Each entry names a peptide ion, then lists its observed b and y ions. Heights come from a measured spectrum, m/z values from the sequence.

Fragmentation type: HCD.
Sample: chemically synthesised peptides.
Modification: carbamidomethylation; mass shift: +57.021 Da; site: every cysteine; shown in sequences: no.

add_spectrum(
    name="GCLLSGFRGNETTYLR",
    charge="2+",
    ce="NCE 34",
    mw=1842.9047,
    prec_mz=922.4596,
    peakList={175.119: (910, "y1"), 218.059: (999, "b2"), 288.203: (72, "y2"), 331.143: (594, "b3"), 444.228: (124, "b4"), 451.266: (58, "y3"), 653.362: (249, "y5"), 782.404: (68, "y6"), 813.934: (62, "y14^2"), 891.451: (342, "b8"), 896.447: (88, "y7"), 953.469: (358, "y8"), 1191.557: (215, "b11"), 1393.653: (80, "b13"), 1556.716: (87, "b14"), 1669.800: (108, "b15")}
)

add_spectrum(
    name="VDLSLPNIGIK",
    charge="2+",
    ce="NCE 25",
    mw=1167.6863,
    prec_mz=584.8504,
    peakList={147.113: (42, "y1"), 215.103: (271, "b2"), 260.197: (11, "y2"), 317.218: (66, "y3"), 321.203: (7, "y6^2"), 328.187: (137, "b3"), 377.745: (37, "y7^2"), 415.219: (126, "b4"), 430.302: (18, "y4"), 477.803: (128, "y9^2"), 528.303: (80, "b5"), 535.316: (3, "y10^2"), 544.345: (17, "y5"), 641.398: (999, "y6"), 739.398: (3, "b7"), 754.482: (240, "y7"), 841.514: (473, "y8"), 852.483: (8, "b8"), 909.504: (3, "b9"), 954.598: (198, "y9"), 1022.588: (5, "b10"), 1069.625: (103, "y10")}
)

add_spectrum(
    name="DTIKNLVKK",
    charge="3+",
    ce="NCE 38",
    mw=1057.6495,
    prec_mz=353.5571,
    peakList={147.113: (772, "y1"), 217.082: (266, "b2"), 275.208: (999, "y2"), 365.253: (95, "y6^2"), 374.276: (299, "y3"), 487.360: (161, "y4"), 572.304: (188, "b5"), 601.403: (453, "y5"), 729.498: (274, "y6")}
)

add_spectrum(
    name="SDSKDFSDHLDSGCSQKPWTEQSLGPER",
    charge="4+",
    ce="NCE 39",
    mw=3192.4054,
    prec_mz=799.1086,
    peakList={175.119: (468, "y1"), 203.066: (267, "b2"), 401.214: (63, "y3"), 458.230: (435, "y8^2"), 458.236: (435, "y4"), 510.207: (94, "b9^2"), 533.220: (146, "b5"), 571.320: (168, "y5"), 624.262: (92, "b11^2"), 658.352: (382, "y6"), 680.289: (118, "b6"), 786.410: (280, "y7"), 882.348: (124, "b8"), 915.453: (321, "y8"), 930.439: (60, "y16^2"), 1016.501: (463, "y9"), 1031.468: (73, "y18^2"), 1202.580: (181, "y10"), 1299.633: (999, "y11"), 1427.728: (61, "y12")}
)

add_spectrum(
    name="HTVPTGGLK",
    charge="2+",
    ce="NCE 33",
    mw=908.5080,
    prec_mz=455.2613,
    peakList={147.113: (686, "y1"), 239.114: (493, "b2"), 260.197: (137, "y2"), 317.218: (138, "y3"), 338.182: (159, "b3"), 374.240: (186, "y4"), 475.287: (51, "y5"), 572.340: (999, "y6"), 593.304: (45, "b6"), 650.326: (216, "b7"), 671.409: (397, "y7"), 763.410: (109, "b8"), 772.456: (307, "y8")}
)

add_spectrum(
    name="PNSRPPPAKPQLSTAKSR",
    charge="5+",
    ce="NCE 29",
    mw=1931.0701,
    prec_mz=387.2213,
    peakList={175.119: (95, "y1"), 195.627: (49, "y3^2"), 212.103: (94, "b2"), 228.122: (150, "b4^2"), 231.145: (62, "y4^2"), 262.151: (591, "y2"), 276.648: (166, "b5^2"), 281.669: (63, "y5^2"), 325.174: (197, "b6^2"), 329.858: (450, "y9^3"), 372.556: (71, "y10^3"), 373.701: (52, "b7^2"), 381.727: (91, "y7^2"), 390.246: (458, "y3"), 409.219: (113, "b8^2"), 428.579: (289, "b12^3"), 428.586: (289, "y12^3"), 445.756: (113, "y8^2"), 457.589: (51, "b13^3"), 460.937: (151, "y13^3"), 461.283: (353, "y4"), 473.267: (53, "b9^2"), 493.288: (110, "y14^3"), 494.283: (999, "y9^2"), 545.321: (36, "y15^3"), 552.289: (20, "b5"), 558.330: (103, "y10^2"), 562.331: (209, "y5"), 574.332: (101, "y16^3"), 585.823: (36, "b11^2"), 593.849: (104, "y11^2"), 642.365: (202, "b12^2"), 642.375: (202, "y12^2"), 649.363: (256, "y6"), 690.902: (60, "y13^2"), 736.404: (20, "b14^2"), 762.447: (205, "y7"), 817.432: (61, "b8"), 890.505: (53, "y8"), 987.558: (81, "y9")}
)

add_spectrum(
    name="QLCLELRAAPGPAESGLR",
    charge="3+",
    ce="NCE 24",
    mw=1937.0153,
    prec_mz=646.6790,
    peakList={175.119: (34, "y1"), 242.150: (252, "b2"), 365.198: (241, "y7^2"), 393.709: (20, "y8^2"), 402.181: (56, "b3"), 432.257: (68, "y4"), 442.235: (999, "y9^2"), 477.754: (49, "y10^2"), 492.768: (75, "b8^2"), 515.265: (28, "b4"), 528.287: (280, "b9^2"), 561.299: (74, "y5"), 591.323: (123, "y12^2"), 605.324: (85, "b11^2"), 632.336: (179, "y6"), 647.865: (326, "y13^2"), 689.369: (29, "b13^2"), 712.386: (383, "y14^2"), 729.389: (166, "y7"), 753.890: (66, "b14^2"), 757.391: (21, "b6"), 768.928: (308, "y15^2"), 786.410: (181, "y8"), 797.406: (80, "b15^2"), 848.944: (822, "y16^2"), 883.463: (706, "y9"), 1055.567: (163, "b9")}
)

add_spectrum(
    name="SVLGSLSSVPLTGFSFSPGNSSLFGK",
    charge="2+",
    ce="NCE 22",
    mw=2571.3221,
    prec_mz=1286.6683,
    peakList={204.134: (146, "y2"), 351.203: (123, "y3"), 444.245: (37, "b5"), 551.319: (52, "y5"), 557.329: (88, "b6"), 644.361: (135, "b7"), 731.393: (46, "b8"), 830.462: (359, "b9"), 871.941: (60, "y17^2"), 906.468: (441, "y9"), 993.500: (288, "y10"), 1137.076: (52, "y23^2"), 1140.568: (102, "y11"), 1193.618: (90, "y24^2"), 1227.600: (180, "y12"), 1345.736: (62, "b14"), 1431.690: (170, "y14"), 1532.738: (98, "y15"), 1666.869: (73, "b17"), 1742.875: (999, "y17")}
)

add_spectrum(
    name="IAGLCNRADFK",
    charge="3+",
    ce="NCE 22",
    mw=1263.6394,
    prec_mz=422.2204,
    peakList={147.113: (20, "y1"), 185.128: (131, "b2"), 242.150: (12, "b3"), 294.181: (220, "y2"), 393.208: (10, "b7^2"), 409.208: (2, "y3"), 455.714: (28, "y7^2"), 486.240: (43, "b9^2"), 512.256: (18, "y8^2"), 540.766: (923, "y9^2"), 576.285: (999, "y10^2"), 750.389: (6, "y6"), 910.420: (10, "y7")}
)

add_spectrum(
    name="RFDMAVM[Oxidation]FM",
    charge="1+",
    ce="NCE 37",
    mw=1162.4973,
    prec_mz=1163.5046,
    peakList={304.177: (64, "b2"), 419.204: (999, "b3"), 550.244: (170, "b4"), 621.281: (77, "b5"), 720.350: (94, "b6")}
)

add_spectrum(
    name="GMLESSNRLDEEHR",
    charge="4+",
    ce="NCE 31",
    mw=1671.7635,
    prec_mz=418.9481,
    peakList={156.593: (25, "y2^2"), 175.119: (193, "y1"), 189.069: (92, "b2"), 221.114: (7, "y3^2"), 285.635: (8, "y4^2"), 312.178: (223, "y2"), 343.149: (9, "y5^2"), 385.855: (10, "y9^3"), 414.866: (51, "y10^3"), 441.220: (79, "y3"), 477.741: (29, "y7^2"), 534.763: (85, "y8^2"), 552.261: (37, "b10^2"), 570.263: (139, "y4"), 578.279: (185, "y9^2"), 621.795: (999, "y10^2"), 685.290: (63, "y5"), 686.316: (516, "y11^2"), 798.374: (36, "y6")}
)